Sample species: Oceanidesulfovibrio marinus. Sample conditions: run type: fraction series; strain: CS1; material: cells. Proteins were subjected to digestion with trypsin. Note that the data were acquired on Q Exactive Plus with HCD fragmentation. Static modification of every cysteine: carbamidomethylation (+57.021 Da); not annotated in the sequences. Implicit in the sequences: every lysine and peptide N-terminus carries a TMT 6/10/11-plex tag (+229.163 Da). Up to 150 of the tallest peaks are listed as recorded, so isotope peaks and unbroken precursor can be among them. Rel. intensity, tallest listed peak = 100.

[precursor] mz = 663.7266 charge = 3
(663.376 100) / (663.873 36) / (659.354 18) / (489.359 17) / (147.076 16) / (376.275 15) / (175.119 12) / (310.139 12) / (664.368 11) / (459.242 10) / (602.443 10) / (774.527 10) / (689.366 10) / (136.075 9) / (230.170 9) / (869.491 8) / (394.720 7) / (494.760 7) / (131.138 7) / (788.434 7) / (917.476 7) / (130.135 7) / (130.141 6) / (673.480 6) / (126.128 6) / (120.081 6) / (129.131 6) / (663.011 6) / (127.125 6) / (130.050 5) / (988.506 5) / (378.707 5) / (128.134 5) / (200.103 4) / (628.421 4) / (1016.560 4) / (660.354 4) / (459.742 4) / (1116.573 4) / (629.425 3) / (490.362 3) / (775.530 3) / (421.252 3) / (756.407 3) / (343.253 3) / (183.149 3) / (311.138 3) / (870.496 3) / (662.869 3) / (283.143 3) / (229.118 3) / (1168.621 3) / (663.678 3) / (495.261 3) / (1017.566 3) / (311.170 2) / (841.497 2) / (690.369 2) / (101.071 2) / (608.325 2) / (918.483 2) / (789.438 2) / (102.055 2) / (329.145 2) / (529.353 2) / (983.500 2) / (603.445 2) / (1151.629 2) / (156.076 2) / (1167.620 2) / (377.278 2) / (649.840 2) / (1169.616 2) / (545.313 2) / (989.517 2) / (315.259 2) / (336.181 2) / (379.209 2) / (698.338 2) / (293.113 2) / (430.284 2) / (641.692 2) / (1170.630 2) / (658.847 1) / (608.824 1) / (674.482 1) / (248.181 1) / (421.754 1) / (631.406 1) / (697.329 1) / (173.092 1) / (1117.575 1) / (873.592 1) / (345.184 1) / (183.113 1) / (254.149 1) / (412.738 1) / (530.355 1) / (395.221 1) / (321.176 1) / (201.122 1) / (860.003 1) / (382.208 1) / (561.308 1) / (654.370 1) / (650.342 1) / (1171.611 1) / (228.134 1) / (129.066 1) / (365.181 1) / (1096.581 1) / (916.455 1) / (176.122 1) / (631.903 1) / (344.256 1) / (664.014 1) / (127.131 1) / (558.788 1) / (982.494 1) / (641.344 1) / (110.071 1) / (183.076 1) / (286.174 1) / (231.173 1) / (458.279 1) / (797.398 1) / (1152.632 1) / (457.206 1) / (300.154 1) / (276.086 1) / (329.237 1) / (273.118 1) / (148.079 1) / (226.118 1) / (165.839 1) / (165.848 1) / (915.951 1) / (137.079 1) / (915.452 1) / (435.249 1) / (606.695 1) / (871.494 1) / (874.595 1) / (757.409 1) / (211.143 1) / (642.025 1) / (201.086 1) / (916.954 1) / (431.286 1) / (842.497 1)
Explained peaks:
y1 +K: 376.275
y2 +I: 489.359
y3 +I: 602.443
y4 +A: 673.480
y5 +T: 774.527
y6 +V: 873.592
b3 +TET: 561.308
b4 +Q: 689.366
b5 +V: 788.434
b6 +E: 917.476
b7 +A: 988.506
b8 +Q: 1116.573
int. TAI: 286.174
int. VEA: 300.154
int. EAQ: 329.145
imm(Q): 101.071
imm(E): 102.055
intact tag: 230.170
reporter: 126.128
reporter: 127.125
reporter: 127.131
reporter: 128.134
reporter: 129.131
reporter: 130.135
reporter: 130.141
reporter: 131.138
intact tag isotope: 231.173
y1 isotope: 377.278
y2 isotope: 490.362
y3 isotope: 603.445
y4 isotope: 674.482
b4 isotope: 690.369
y5 isotope: 775.530
b5 isotope: 789.438
y6 isotope: 874.595
b6 isotope: 918.483
b7 isotope: 989.517
b8 isotope: 1117.575
Best candidate: TETQVEAQVTAIIK, 99%
Mods: only the fixed ones
Formula: C82[13C]8H155N19[15N]2O28
Calculated mass: 1988.1560 Da
Precursor error: +1.0 ppm
Explained intensity: 29%
Bonds covered: 11 of 13
Likely also present: LSVVPFYDR, 2+, precursor 662.88. Ions: y1 175.119, b2 430.284, b3 529.353, b4 628.421, y5 697.329, y8 982.494